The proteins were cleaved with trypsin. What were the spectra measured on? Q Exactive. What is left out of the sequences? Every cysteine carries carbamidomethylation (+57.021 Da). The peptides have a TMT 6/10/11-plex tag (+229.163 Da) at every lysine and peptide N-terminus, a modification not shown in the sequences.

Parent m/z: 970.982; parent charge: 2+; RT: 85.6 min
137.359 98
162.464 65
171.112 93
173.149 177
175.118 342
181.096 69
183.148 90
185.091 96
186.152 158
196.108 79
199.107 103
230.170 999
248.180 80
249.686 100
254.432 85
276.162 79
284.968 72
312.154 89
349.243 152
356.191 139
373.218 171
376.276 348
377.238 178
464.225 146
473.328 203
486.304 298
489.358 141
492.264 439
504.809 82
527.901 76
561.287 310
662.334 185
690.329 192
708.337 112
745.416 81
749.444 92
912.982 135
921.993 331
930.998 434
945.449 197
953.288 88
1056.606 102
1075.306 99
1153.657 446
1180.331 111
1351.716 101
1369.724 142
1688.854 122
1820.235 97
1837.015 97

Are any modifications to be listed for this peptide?
Yes, record phosphorylation on S3.

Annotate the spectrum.
y1+ +R 175.118
y3+ +PT 373.218
y4+ +L 486.304
y10+ 1056.606
y11+ +P 1153.657
b1+ +F 377.238
b2+ +D 492.264
y3-NH3+ 356.191
y13-H3PO4+ 1351.716
b3-H3PO4+ 561.287
b4-H3PO4+ 690.329
b7-H3PO4+ 945.449
a1+ 349.243
prec-H3PO4++ 921.993
tag ion 230.170

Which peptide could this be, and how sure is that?
FDS(+79.97)EPSAVALELPTR (very high)

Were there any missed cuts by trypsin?
Zero missed sites.

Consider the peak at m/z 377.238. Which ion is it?
The identity of the m/z 377.238 peak is b1+: the first residue (F), charge 1+.

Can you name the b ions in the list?
b1 and b2.

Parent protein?
Protein SON (SON, P18583), residues 158 to 172.